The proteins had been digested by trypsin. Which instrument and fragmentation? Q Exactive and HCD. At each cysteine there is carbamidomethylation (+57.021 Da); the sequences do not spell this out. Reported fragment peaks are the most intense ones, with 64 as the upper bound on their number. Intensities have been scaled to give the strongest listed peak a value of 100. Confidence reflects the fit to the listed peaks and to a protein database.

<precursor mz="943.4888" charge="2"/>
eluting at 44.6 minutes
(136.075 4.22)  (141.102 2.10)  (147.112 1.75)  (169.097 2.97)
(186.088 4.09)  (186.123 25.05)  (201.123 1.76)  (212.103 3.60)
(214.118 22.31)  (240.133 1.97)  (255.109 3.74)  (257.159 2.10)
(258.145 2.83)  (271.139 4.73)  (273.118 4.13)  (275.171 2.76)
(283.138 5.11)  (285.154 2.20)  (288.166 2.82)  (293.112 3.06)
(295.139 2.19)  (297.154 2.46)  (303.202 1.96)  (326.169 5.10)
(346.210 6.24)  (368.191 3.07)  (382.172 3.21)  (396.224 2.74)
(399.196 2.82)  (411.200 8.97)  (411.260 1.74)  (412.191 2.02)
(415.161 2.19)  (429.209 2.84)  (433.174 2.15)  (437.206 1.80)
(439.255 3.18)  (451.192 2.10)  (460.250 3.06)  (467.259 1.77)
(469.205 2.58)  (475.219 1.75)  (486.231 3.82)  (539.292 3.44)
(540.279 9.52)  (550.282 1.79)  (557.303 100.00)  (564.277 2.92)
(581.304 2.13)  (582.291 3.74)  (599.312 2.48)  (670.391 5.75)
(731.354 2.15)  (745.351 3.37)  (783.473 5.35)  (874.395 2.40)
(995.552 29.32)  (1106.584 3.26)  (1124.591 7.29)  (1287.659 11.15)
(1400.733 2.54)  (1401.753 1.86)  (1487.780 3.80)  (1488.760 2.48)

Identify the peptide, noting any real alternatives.
NVGQSLYEPDLIPNAQK
How sure: 99%

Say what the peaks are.
imm(Y) 136.08
y1 147.11
internal-GQ 186.09
a2 186.12
internal-SL 201.12
internal-PN 212.10
b2 214.12
internal-GQS-H2O 255.11
y2-H2O 257.16
y2-NH3 258.15
b3 271.14
internal-GQS 273.12
y2 275.17
internal-PNA 283.14
internal-VGQ 285.15
internal-YE 293.11
internal-PDL 326.17
y3 346.21
b4-NH3 382.17
internal-IPNA 396.22
b4 399.20
internal-PNAQ 411.20
internal-PDLI 439.26
y4 460.25
b5-NH3 469.21
b5 486.23
y5-NH3 540.28
y5 557.30
b6-H2O 581.30
b6-NH3 582.29
b6 599.31
y6 670.39
b7-NH3 745.35
y7 783.47
b8-NH3 874.40
y9 995.55
y10-H2O 1106.58
y10 1124.59
y11 1287.66
y12 1400.73
y13 1487.78

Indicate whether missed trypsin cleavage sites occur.
There are none.

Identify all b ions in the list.
b2, b3, b4, b5 and b6.

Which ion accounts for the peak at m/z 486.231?
The identity of the m/z 486.231 peak is b5: the first 5 residues (NVGQS), charge 1+.

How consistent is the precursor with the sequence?
Calculation gives m/z 943.4863, hence an error of +2.6 ppm.